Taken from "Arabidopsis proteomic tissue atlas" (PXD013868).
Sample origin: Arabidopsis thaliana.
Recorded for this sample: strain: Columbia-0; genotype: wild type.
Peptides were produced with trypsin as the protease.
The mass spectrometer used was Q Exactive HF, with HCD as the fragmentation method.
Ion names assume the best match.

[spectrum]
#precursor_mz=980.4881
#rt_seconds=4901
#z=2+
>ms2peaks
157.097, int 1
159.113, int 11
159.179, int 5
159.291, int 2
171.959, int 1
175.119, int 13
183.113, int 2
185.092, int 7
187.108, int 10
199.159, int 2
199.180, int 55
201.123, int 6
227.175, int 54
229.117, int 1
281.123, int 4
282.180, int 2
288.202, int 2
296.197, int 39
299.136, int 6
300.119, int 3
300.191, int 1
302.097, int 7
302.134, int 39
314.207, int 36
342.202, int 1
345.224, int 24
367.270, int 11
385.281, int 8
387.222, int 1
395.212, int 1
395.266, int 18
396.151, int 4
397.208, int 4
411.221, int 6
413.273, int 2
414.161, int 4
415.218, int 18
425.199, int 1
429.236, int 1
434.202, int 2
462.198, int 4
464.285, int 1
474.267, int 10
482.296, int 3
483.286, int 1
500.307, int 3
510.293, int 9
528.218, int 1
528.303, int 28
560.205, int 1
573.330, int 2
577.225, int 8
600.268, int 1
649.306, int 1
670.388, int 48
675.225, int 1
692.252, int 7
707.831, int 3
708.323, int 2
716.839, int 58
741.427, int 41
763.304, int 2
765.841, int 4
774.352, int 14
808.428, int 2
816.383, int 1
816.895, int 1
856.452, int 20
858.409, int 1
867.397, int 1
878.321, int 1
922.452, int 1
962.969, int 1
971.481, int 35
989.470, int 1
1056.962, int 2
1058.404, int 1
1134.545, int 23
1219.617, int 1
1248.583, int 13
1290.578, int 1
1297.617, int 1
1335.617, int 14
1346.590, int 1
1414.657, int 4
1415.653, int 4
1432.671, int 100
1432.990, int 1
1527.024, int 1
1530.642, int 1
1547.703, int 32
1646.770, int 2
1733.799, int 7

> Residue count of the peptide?
18 residues in total.

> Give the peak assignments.
175.119 is y1; 288.202 is y2; 345.224 is y3; 474.267 is y4; 573.330 is y5; 670.388 is y6; 741.427 is y7; 856.452 is y8; 971.481 is y9; 1134.545 is y10; 1248.583 is y11; 1335.617 is y12; 1432.671 is y13; 716.839 is y13²⁺; 1547.703 is y14; 774.352 is y14²⁺; 1646.770 is y15; 1733.799 is y16; 867.397 is y16²⁺; 227.175 is b2; 314.207 is b3; 413.273 is b4; 528.303 is b5; 1290.578 is b12; 1414.657 is y13-H2O; 1415.653 is y13-NH3; 707.831 is y13-H2O²⁺; 708.323 is y13-NH3²⁺; 765.841 is y14-NH3²⁺; 296.197 is b3-H2O; 395.266 is b4-H2O; 510.293 is b5-H2O; 199.180 is a2; 385.281 is a4; 500.307 is a5; 157.097 is internal-PS-CO; 159.113 is internal-SV-CO; 183.113 is internal-LS-H2O; 185.092 is internal-PS; 187.108 is internal-SV; 201.123 is internal-LS; 229.117 is internal-VE; 281.123 is internal-PSN-H2O; 282.180 is internal-LSV-H2O; 299.136 is internal-PSN; 300.119 is internal-DPS; 300.191 is internal-LSV; 302.097 is internal-DDA; 302.134 is internal-SVD; 397.208 is internal-APVE; 414.161 is internal-DPSN; 415.218 is internal-LSVD; 462.198 is internal-PSNY; 577.225 is internal-PSNYD; 692.252 is internal-PSNYDD

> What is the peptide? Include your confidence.
LLSVDPSNYDDAPVEGIR, 0.99

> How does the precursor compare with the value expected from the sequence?
The error is +1.6 ppm, given a calculated m/z of 980.4865.

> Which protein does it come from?
5-oxoprolinase 1 (OXP1, Q9FIZ7), residues 37 to 54 (not unique: other genes encoding it, 4).

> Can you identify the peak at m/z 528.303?
m/z 528.303 corresponds to b5, i.e. the first 5 residues (LLSVD), charge 1+.